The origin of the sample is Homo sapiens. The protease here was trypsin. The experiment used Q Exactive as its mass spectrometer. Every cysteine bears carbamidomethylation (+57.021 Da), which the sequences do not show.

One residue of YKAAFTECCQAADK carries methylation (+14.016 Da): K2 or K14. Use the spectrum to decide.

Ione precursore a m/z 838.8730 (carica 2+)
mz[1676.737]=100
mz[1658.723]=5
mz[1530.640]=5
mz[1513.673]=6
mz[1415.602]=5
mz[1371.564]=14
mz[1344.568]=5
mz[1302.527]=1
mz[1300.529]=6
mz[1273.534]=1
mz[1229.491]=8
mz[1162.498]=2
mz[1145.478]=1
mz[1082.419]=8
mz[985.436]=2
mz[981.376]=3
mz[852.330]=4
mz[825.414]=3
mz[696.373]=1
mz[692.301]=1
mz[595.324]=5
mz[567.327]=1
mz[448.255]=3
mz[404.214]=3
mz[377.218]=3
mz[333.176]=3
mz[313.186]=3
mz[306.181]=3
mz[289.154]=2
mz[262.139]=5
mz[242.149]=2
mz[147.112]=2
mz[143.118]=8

Answer: K2 (YK(+14.02)AAFTECCQAADK). For y9 at 1082.419, y10 at 1229.491 and y12 at 1371.564, K2 gives a match and placement on K14 gives none.

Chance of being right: 0.90
Matched peaks: 147.112 (y1), 262.139 (y2), 289.154 (b2-NH3), 306.181 (b2), 333.176 (y3), 377.218 (b3), 404.214 (y4), 448.255 (b4), 567.327 (a5), 595.324 (b5), 692.301 (y6), 696.373 (b6), 825.414 (b7), 852.330 (y7), 981.376 (y8), 985.436 (b8), 1082.419 (y9), 1145.478 (b9), 1229.491 (y10), 1273.534 (b10), 1300.529 (y11), 1344.568 (b11), 1371.564 (y12), 1415.602 (b12), 1513.673 (y13), 1530.640 (b13), 1676.737 (precursor)